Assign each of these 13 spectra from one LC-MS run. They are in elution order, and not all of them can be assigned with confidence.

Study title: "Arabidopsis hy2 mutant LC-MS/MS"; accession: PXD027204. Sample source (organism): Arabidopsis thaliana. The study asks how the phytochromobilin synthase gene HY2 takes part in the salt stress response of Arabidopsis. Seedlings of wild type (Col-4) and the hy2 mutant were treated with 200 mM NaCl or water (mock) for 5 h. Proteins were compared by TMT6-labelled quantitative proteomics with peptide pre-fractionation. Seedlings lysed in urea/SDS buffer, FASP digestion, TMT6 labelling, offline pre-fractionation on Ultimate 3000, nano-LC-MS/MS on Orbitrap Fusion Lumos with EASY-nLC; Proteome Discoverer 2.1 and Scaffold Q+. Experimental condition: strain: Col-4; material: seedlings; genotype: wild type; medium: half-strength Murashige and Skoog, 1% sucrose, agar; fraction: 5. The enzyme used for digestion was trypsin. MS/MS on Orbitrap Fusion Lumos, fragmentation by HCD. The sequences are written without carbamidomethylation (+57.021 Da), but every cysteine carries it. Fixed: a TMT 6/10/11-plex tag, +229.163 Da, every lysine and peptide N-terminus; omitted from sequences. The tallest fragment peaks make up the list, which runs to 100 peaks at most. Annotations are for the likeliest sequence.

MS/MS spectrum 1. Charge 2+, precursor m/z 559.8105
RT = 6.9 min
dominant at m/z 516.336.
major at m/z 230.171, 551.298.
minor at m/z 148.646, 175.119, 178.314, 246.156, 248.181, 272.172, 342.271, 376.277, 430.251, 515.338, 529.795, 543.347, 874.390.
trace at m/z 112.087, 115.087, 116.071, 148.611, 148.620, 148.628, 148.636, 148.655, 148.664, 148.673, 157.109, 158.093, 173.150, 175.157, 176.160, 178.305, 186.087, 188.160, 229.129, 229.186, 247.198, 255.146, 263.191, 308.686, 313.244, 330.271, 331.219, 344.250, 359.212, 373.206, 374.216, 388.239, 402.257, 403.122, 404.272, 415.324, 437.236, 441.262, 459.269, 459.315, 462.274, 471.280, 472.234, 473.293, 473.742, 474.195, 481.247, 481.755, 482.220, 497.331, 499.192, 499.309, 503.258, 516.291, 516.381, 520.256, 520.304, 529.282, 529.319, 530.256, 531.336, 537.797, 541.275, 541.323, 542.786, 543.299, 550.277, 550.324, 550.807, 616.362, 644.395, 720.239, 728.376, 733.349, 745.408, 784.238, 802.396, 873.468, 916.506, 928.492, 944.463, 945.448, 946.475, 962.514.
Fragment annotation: 112.087 imm(R-NH3), 157.109 y1-H2O+, 158.093 y1-NH3+, 175.119 y1+, 229.129 y2-NH3+, 230.171 intact tag, 246.156 y2+, 373.206 b4++, 374.216 y3+, 437.236 b5++, 503.258 y4+, 550.807 precursor-H2O++, 551.298 precursor-NH3++, 616.362 b3+, 728.376 b4-NH3+, 733.349 y6+, 745.408 b4+, 873.468 b5+
Putative peptide: RTEEQAR
Confidence: probable, 95%
Molecular formula: C42[13C]4H80N15[15N]O16
Bonds covered: 5 of 6
Precursor neutral mass: 1117.606 Da
Residues whose order the peaks leave open: T2-E3

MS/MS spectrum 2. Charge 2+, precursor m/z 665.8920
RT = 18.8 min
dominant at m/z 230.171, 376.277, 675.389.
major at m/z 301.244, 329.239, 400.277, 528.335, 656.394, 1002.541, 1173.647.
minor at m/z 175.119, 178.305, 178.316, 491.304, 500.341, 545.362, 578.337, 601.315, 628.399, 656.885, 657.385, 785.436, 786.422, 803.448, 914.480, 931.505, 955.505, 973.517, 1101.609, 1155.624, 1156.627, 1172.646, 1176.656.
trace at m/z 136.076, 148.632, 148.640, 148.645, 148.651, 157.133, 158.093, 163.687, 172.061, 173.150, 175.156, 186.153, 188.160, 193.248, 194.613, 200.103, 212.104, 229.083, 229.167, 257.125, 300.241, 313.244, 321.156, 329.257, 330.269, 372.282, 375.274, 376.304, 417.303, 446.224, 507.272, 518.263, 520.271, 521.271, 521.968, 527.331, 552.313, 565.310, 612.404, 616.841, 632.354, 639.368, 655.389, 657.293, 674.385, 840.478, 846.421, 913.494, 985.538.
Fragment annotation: 200.103 int. AQ, 230.171 intact tag, 257.125 int. QQ, 301.244 a1+, 329.239 b1+, 372.282 a2+, 376.277 y1+, 400.277 b2+, 491.304 y2+, 500.341 a3+, 528.335 b3+, 578.337 y3+, 628.399 a4+, 639.368 b4-NH3+, 656.394 b4+, 656.885 precursor-H2O++, 675.389 y4+, 785.436 y5-H2O+, 786.422 y5-NH3+, 803.448 y5+, 840.478 b6+, 913.494 y6-H2O+, 914.480 y6-NH3+, 931.505 y6+, 955.505 b7+, 1002.541 y7+
Putative peptide: VAQQPSDK
Confidence: secure, 99%
Molecular formula: C52[13C]8H101N13[15N]2O18
Bonds covered: 7 of 7
Precursor neutral mass: 1329.769 Da
Residues whose order the peaks leave open: none

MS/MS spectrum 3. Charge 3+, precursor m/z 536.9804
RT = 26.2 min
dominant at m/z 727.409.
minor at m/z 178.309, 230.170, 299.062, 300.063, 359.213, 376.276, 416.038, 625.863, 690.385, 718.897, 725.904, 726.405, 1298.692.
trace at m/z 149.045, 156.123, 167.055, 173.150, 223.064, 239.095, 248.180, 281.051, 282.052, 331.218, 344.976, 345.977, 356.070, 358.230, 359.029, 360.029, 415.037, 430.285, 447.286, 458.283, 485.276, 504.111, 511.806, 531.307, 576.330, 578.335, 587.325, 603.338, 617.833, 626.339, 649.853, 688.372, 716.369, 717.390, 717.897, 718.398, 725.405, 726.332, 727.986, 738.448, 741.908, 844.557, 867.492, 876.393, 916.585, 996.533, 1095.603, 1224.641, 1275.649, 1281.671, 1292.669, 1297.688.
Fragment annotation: 230.170 intact tag, 331.218 a1+, 359.213 b1+, 376.276 y1+, 430.285 a2+, 447.286 y3++, 458.283 b2+, 511.806 y4++, 531.307 precursor-NH3+++, 576.330 y5++, 587.325 b3+, 625.863 y6++, 688.372 a4+, 716.369 b4+, 876.393 b5+
Putative peptide: EVEECKK
Confidence: probable, 90%
Molecular formula: C61[13C]12H124N13[15N]3O21S
Bonds covered: 6 of 6
Precursor neutral mass: 1607.919 Da
Residues whose order the peaks leave open: none

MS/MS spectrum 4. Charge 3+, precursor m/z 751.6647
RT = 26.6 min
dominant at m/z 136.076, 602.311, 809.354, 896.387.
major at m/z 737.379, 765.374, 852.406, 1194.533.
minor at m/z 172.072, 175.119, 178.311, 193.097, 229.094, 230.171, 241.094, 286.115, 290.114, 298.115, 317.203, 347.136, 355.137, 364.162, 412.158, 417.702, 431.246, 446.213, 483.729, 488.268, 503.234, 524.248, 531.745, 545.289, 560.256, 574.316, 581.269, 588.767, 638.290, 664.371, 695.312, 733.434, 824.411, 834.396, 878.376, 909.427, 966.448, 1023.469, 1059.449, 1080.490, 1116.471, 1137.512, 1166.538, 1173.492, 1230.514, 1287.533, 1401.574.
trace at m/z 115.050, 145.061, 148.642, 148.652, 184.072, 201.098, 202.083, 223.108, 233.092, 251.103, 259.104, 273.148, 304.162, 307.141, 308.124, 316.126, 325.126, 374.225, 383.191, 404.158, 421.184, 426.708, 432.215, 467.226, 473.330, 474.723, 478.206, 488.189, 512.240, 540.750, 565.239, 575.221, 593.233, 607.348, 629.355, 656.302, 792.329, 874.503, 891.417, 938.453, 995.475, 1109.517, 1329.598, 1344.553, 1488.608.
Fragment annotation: 115.050 int. GG, 136.076 imm(Y), 145.061 int. SG, 172.072 int. GGG, 175.119 y1+, 184.072 int. SGG-H2O, 202.083 int. SGG, 223.108 int. YS-CO, 229.094 int. GGGG, 230.171 intact tag, 233.092 int. YS-H2O, 251.103 int. YS, 259.104 int. SGGG, 290.114 int. GYS-H2O, 304.162 y2+, 308.124 int. GYS, 317.203 b1+, 374.225 b2+, 431.246 b3+, 467.226 y3+, 488.268 b4+, 524.248 y4+, 545.289 b5+, 574.316 a6+, 581.269 y5+, 602.311 b6+, 638.290 y6+, 695.312 y7+, 737.379 a7+, 765.374 b7+, 792.329 y9-NH3+, 809.354 y9+, 824.411 a8+, 834.396 b8-H2O+, 852.406 b8+, 878.376 y10-H2O+, 891.417 b9-H2O+, 896.387 y10+, 909.427 b9+, 938.453 a10+, 966.448 b10+, 995.475 a11+, 1023.469 b11+, 1059.449 y11+, 1080.490 b12+, 1109.517 a13+, 1116.471 y12+, 1137.512 b13+, 1166.538 a14+, 1173.492 y13+, 1194.533 b14+, 1230.514 y14+, 1287.533 y15+, 1344.553 y16+, 1401.574 y17+, 1488.608 y18+
Putative peptide: SGGGGGYSGGGGGGYSGGGGGGYER
Confidence: secure, 99%
Molecular formula: C89[13C]4H134N29[15N]O36
Bonds covered: 23 of 24
Precursor neutral mass: 2251.972 Da
Residues whose order the peaks leave open: none

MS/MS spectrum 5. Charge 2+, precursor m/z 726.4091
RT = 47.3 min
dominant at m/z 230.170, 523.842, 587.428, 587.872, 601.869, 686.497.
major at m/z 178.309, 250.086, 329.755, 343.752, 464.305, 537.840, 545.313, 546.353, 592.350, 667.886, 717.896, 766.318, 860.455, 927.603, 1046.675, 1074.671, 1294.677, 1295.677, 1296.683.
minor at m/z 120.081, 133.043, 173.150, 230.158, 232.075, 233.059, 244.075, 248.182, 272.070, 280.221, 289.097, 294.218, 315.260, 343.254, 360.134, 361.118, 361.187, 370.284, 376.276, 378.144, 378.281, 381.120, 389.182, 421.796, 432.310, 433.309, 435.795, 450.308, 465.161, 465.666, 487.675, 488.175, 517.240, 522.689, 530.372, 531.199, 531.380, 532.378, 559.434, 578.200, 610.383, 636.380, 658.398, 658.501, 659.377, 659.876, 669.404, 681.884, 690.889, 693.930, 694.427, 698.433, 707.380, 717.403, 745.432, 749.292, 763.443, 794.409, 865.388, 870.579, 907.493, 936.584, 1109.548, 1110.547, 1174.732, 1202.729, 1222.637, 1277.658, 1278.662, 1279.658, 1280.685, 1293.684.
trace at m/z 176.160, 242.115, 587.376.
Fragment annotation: 120.081 imm(F), 133.043 imm(C(cam)), 230.170 intact tag, 232.075 y2-H2O+, 242.115 int. PSG, 250.086 y2+, 360.134 y3-H2O+, 361.118 y3-NH3+, 378.144 y3+, 389.182 int. PSGF, 435.795 b4++, 464.305 b5++, 517.240 int. PSGFQ, 537.840 b6++, 559.434 a1+, 587.428 b1+, 601.869 b7++, 658.501 a2+, 681.884 b8++, 686.497 b2+, 717.403 precursor-H2O++, 717.896 precursor-NH3++, 749.292 y7-NH3+, 766.318 y7+, 865.388 y8+, 870.579 b4+, 927.603 b5+, 1046.675 a6+, 1074.671 b6+, 1174.732 a7+, 1202.729 b7+
Putative peptide: KVPSGFQCA
Confidence: secure, 99%
Molecular formula: C59[13C]8H108N14[15N]2O17S
Bonds covered: 7 of 8
Precursor neutral mass: 1450.804 Da
Residues whose order the peaks leave open: P3-S4

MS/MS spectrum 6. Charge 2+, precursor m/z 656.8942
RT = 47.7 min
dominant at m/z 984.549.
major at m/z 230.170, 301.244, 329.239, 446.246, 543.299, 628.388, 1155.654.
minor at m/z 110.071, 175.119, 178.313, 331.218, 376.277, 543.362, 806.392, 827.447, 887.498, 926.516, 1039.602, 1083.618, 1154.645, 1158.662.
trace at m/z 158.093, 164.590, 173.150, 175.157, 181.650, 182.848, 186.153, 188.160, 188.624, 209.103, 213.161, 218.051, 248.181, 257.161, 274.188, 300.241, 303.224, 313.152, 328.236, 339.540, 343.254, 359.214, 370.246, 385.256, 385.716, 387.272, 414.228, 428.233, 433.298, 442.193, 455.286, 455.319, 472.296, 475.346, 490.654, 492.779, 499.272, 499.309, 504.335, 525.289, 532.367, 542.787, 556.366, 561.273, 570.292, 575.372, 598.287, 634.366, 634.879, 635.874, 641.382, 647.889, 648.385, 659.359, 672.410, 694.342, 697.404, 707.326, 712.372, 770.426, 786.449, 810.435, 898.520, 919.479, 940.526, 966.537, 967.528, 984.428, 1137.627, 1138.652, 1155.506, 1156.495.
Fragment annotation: 158.093 y1-NH3+, 175.119 y1+, 213.161 int. VL, 230.170 intact tag, 257.161 y2-NH3+, 274.188 y2+, 301.244 a1+, 313.152 int. PTN, 329.239 b1+, 370.246 y3-NH3+, 387.272 y3+, 442.193 int. PTNE, 492.779 y9++, 543.362 y5+, 598.287 int. PTNEGV, 641.382 b4+, 647.889 precursor-H2O++, 648.385 precursor-NH3++, 672.410 y6+, 770.426 b5+, 786.449 y7+, 827.447 b6+, 887.498 y8+, 898.520 a7+, 926.516 b7+, 966.537 y9-H2O+, 967.528 y9-NH3+, 984.549 y9+, 1039.602 b8+
Putative peptide: VPTNEGVLVR
Confidence: secure, 99%
Molecular formula: C55[13C]4H102N15[15N]O17
Bonds covered: 9 of 9
Precursor neutral mass: 1311.774 Da
Residues whose order the peaks leave open: none

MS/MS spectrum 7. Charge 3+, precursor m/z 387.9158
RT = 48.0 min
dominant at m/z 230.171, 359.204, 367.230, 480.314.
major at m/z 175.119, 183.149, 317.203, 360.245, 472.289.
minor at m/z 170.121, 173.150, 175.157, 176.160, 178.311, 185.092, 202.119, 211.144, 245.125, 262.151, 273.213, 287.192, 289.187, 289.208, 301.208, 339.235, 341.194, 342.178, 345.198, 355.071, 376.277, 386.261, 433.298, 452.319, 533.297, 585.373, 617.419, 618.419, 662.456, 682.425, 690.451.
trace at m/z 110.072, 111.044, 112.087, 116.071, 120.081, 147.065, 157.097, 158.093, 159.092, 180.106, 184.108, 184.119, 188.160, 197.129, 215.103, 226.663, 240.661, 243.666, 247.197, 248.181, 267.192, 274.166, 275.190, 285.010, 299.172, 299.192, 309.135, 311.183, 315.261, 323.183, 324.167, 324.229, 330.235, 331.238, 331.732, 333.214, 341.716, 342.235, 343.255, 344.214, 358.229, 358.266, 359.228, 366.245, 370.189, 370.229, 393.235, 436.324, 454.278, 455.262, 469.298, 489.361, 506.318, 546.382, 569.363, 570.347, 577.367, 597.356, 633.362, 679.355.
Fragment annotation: 110.072 imm(H), 112.087 imm(R-NH3), 157.097 int. PS-CO, 158.093 y1-NH3+, 175.119 y1+, 180.106 y3++, 183.149 int. LP-CO, 184.119 b1++, 185.092 int. PS, 211.144 int. LP, 230.171 intact tag, 240.661 b2++, 245.125 y2-NH3+, 262.151 y2+, 324.229 int. ILP, 339.235 a1+, 341.194 y3-H2O+, 341.716 y6++, 342.178 y3-NH3+, 359.204 y3+, 367.230 b1+, 452.319 a2+, 454.278 y4-H2O+, 455.262 y4-NH3+, 472.289 y4+, 480.314 b2+, 662.456 a4+, 682.425 y6+, 690.451 b4+
Putative peptide: HILPLPSR
Confidence: favoured, 75%
Precursor neutral mass: 1160.726 Da

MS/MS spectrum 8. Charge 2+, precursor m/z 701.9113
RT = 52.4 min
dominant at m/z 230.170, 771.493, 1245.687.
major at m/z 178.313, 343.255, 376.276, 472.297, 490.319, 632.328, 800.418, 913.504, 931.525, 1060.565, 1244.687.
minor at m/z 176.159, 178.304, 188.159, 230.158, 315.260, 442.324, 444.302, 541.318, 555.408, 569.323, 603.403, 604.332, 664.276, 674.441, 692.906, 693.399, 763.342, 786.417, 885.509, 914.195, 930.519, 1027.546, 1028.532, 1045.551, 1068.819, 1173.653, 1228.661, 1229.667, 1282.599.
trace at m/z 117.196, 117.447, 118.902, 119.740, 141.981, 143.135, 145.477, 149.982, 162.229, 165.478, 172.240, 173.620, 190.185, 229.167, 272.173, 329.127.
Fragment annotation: 230.170 intact tag, 315.260 a1+, 329.127 int. CPA, 343.255 b1+, 376.276 y1+, 444.302 a2+, 472.297 b2+, 490.319 y2+, 603.403 y3+, 604.332 a3+, 632.328 b3+, 674.441 y4+, 692.906 precursor-H2O++, 693.399 precursor-NH3++, 771.493 y5+, 800.418 b5+, 885.509 a6+, 913.504 b6+, 931.525 y6+, 1027.546 b7+, 1060.565 y7+
Putative peptide: LECPAINK
Confidence: secure, 99%
Molecular formula: C56[13C]8H109N13[15N]2O17S
Bonds covered: 7 of 7
Precursor neutral mass: 1401.808 Da
Residues whose order the peaks leave open: none

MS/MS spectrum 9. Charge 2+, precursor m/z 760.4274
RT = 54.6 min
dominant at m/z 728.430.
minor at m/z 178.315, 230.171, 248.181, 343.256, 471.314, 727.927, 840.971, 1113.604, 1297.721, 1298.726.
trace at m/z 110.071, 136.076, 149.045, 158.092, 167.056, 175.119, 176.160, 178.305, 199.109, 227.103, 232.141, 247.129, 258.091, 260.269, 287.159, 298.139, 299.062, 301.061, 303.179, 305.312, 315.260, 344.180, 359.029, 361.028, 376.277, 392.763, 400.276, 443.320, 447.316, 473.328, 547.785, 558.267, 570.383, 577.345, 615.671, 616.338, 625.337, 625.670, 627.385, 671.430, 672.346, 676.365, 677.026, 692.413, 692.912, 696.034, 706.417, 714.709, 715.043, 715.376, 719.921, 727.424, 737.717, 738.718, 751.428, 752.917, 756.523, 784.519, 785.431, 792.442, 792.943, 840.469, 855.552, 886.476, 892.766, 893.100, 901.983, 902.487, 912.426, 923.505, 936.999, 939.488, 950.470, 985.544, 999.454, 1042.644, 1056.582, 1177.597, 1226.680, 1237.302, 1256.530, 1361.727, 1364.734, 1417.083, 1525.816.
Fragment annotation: 158.092 y1-NH3+, 175.119 y1+, 230.171 intact tag, 232.141 y2+, 303.179 y3+, 315.260 a1+, 343.256 b1+, 400.276 b2+, 443.320 a3+, 471.314 b3+, 570.383 b4+, 671.430 b5+, 672.346 y7-CH4SO+, 728.430 precursor-CH4SO++, 751.428 precursor-H2O++, 756.523 a6+, 784.519 b6+, 785.431 y8-CH4SO+, 855.552 b7+, 886.476 y9-CH4SO+, 950.470 y9+, 985.544 y10-CH4SO+, 1056.582 y11-CH4SO+, 1113.604 y12-CH4SO+, 1177.597 y12+
Putative peptide: LGAVTIATNM[+15.9949]AGR
Confidence: probable, 90%
Molecular formula: C61[13C]4H115N18[15N]O20S
Bonds covered: 10 of 12
Precursor neutral mass: 1518.840 Da
Residues whose order the peaks leave open: T8-M10

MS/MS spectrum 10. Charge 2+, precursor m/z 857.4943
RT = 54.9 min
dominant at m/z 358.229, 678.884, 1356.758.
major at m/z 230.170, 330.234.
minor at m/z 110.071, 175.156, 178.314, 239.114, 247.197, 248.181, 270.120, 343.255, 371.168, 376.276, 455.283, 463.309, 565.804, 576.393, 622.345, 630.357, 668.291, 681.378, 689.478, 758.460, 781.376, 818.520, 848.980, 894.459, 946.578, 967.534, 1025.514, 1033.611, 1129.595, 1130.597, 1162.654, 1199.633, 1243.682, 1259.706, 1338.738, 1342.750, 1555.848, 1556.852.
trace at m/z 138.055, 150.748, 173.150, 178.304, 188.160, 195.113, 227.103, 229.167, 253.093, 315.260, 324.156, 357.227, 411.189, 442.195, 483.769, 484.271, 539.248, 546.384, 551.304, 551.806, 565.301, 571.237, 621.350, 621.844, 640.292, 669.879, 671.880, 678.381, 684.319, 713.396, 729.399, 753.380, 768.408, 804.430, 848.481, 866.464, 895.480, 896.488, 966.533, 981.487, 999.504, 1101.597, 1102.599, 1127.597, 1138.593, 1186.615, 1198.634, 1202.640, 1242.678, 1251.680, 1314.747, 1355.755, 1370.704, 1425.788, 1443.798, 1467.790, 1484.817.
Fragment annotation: 195.113 int. PP, 227.103 int. PE, 230.170 intact tag, 324.156 int. PPE, 330.234 a1+, 358.229 b1+, 376.276 y1+, 411.189 int. PPES, 442.195 int. PESQ, 455.283 b2+, 463.309 y2+, 539.248 int. PPESQ, 571.237 int. PESQE, 576.393 y3+, 621.350 y9-H2O++, 621.844 y9-NH3++, 630.357 y9++, 668.291 int. PPESQE, 669.879 y10-H2O++, 678.884 y10++, 681.378 b4+, 684.319 int. PESQEL, 689.478 y4+, 768.408 b5+, 818.520 y5+, 848.481 precursor-H2O++, 848.980 precursor-NH3++, 946.578 y6+, 1025.514 b7+, 1033.611 y7+, 1138.593 b8+, 1162.654 y8+, 1242.678 y9-NH3+, 1251.680 b9+, 1259.706 y9+, 1338.738 y10-H2O+, 1356.758 y10+
Putative peptide: QPPESQELLSK
Confidence: secure, 99%
Molecular formula: C70[13C]8H130N16[15N]2O24
Bonds covered: 10 of 10
Precursor neutral mass: 1712.974 Da
Residues whose order the peaks leave open: none

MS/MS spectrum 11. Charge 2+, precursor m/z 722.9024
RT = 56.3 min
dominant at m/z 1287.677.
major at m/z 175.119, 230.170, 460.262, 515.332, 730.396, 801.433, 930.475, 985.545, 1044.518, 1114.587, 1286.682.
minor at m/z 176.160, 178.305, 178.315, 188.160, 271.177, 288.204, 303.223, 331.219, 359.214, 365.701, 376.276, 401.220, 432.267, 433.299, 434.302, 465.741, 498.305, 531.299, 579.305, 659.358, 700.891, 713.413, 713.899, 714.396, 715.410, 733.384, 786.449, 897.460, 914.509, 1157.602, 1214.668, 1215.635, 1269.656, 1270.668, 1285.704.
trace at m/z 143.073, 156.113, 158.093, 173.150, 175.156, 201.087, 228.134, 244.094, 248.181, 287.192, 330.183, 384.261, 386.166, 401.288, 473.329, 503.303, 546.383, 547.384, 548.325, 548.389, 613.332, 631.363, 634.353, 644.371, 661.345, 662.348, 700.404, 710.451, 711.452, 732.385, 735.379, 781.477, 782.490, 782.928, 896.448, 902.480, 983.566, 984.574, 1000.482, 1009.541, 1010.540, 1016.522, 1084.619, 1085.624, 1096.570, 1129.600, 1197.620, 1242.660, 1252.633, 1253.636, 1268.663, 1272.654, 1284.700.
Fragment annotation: 158.093 y1-NH3+, 175.119 y1+, 201.087 int. EA, 228.134 int. NL, 230.170 intact tag, 244.094 int. EN, 271.177 y2-NH3+, 288.204 y2+, 303.223 a1+, 331.219 b1+, 384.261 y3-NH3+, 386.166 int. AAEN, 401.288 y3+, 432.267 a2+, 460.262 b2+, 498.305 y4-NH3+, 503.303 a3+, 515.332 y4+, 531.299 b3+, 631.363 a4+, 644.371 y5+, 659.358 b4+, 713.899 precursor-H2O++, 714.396 precursor-NH3++, 715.410 y6+, 730.396 b5+, 786.449 y7+, 801.433 b6+, 902.480 a7+, 914.509 y8+, 930.475 b7+, 985.545 y9+, 1016.522 a8+, 1044.518 b8+, 1096.570 y10-H2O+, 1114.587 y10+, 1157.602 b9+
Putative peptide: TEAQAAENLIR
Confidence: secure, 99%
Molecular formula: C58[13C]4H106N17[15N]O21
Bonds covered: 10 of 10
Precursor neutral mass: 1443.790 Da
Residues whose order the peaks leave open: none

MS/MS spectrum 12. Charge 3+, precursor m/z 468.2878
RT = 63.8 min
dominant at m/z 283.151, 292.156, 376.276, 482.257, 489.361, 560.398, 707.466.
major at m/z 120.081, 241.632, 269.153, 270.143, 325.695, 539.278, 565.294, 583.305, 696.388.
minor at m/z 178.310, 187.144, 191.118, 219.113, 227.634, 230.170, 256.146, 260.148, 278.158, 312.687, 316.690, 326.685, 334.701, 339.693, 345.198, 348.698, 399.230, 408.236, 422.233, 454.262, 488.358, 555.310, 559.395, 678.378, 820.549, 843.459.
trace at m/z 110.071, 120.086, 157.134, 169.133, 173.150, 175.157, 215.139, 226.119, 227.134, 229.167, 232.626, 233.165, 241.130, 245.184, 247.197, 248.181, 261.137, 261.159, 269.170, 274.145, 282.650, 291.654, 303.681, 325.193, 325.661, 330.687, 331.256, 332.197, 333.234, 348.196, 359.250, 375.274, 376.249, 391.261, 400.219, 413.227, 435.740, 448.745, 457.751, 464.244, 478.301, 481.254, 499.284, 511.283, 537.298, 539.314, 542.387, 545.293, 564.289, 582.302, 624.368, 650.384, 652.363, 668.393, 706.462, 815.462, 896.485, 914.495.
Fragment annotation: 110.071 imm(H), 120.081 imm(F), 187.144 int. TL-CO, 191.118 int. FA-CO, 215.139 int. TL, 219.113 int. FA, 230.170 intact tag, 232.626 b2-H2O++, 233.165 int. LF-CO, 241.632 b2++, 245.184 y2++, 261.159 int. LF, 283.151 b3-H2O++, 292.156 b3++, 332.197 int. LFA, 339.693 b4-H2O++, 345.198 b1+, 348.698 b4++, 359.250 y1-NH3+, 376.276 y1+, 413.227 b5-H2O++, 422.233 b5++, 448.745 b6-H2O++, 454.262 a2+, 457.751 b6++, 464.244 b2-H2O+, 482.257 b2+, 489.361 y2+, 542.387 y3-H2O+, 555.310 a3+, 560.398 y3+, 565.294 b3-H2O+, 583.305 b3+, 668.393 a4+, 678.378 b4-H2O+, 696.388 b4+, 707.466 y4+, 815.462 a5+, 820.549 y5+, 843.459 b5+, 896.485 b6-H2O+, 914.495 b6+
Putative peptide: DHTLFALK
Confidence: secure, 99%
Molecular formula: C60[13C]8H109N13[15N]2O16
Bonds covered: 7 of 7
Precursor neutral mass: 1401.842 Da
Residues whose order the peaks leave open: none

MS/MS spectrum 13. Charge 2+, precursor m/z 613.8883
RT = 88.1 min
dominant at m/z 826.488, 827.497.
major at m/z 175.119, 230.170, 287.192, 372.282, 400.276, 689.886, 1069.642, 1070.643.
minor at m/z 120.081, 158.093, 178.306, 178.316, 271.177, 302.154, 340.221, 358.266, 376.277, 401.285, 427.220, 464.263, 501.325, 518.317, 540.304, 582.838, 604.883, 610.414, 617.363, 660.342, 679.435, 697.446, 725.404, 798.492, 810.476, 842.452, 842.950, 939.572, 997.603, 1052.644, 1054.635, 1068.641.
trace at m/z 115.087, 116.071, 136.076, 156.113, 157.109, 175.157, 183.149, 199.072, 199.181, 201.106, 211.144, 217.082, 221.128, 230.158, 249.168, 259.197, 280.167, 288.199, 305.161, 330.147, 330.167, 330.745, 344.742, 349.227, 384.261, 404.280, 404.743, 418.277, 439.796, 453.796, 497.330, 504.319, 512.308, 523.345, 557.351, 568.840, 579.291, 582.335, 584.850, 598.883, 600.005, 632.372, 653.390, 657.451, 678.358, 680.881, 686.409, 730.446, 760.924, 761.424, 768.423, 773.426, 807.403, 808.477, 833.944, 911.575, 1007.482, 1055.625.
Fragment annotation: 157.109 y1-H2O+, 158.093 y1-NH3+, 175.119 y1+, 183.149 int. IP-CO, 199.072 int. SE-H2O, 211.144 int. IP, 217.082 int. SE, 230.170 intact tag, 259.197 a1+, 271.177 y2-NH3+, 287.192 b1+, 330.167 int. LSE, 372.282 a2+, 384.261 y3-NH3+, 400.276 b2+, 401.285 y3+, 427.220 int. PLSE, 497.330 b3+, 540.304 int. PLSEI, 604.883 precursor-H2O++, 610.414 b4+, 617.363 y5+, 653.390 int. PLSEIL, 679.435 b5-H2O+, 697.446 b5+, 730.446 y6+, 798.492 a6+, 808.477 b6-H2O+, 810.476 y7-NH3+, 826.488 b6+, 827.497 y7+, 911.575 a7+, 939.572 b7+
Putative peptide: GIPLSEILR
Confidence: secure, 99%
Molecular formula: C53[13C]4H100N13[15N]O15
Bonds covered: 8 of 8
Precursor neutral mass: 1225.762 Da
Residues whose order the peaks leave open: none